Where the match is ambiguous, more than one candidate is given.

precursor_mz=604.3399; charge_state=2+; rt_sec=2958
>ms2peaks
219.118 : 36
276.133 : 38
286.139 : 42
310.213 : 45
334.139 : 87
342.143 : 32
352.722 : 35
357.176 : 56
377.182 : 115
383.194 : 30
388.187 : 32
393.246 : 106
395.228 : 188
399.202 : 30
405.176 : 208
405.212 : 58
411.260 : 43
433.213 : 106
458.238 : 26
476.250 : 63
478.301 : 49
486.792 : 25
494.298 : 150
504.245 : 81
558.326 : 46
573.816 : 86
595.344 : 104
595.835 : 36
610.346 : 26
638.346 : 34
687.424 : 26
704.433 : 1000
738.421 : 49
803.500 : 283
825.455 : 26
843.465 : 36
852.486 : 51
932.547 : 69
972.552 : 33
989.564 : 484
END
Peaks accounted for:
mz,ion
395.23,y3 +TFK
494.30,y4 +V
704.43,y6 +PL
352.72,y6 2+
803.50,y7 +V
932.55,y8 +E
989.56,y9 +G
276.13,b3 +AFG
405.18,b4 +E
504.25,b5 +V
393.25,y7-H2O 2+
377.18,a4
476.25,a5
286.14,int(GEV)
310.21,int(VPL)
334.14,int(FGE)
383.19,int(GEVP)
411.26,int(PLVT)
558.33,int(PLVTF)
Candidate peptides:
1) AFGEVPLVTFK, probability 0.99
Mods: none; Matched intensity: 76%; Backbone bonds with an ion: 6 of 10; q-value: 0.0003; Stretches of unproven order: A1-F2, P6-L7, T9-K11

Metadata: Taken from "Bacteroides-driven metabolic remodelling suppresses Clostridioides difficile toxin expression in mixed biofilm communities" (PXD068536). The sample analysed here came from Phocaeicola dorei CL02T00C15. Conditions of this sample: strain: CL02T00C15; medium: SAB+ broth. The proteins had been digested by trypsin. Run on timsTOF Pro.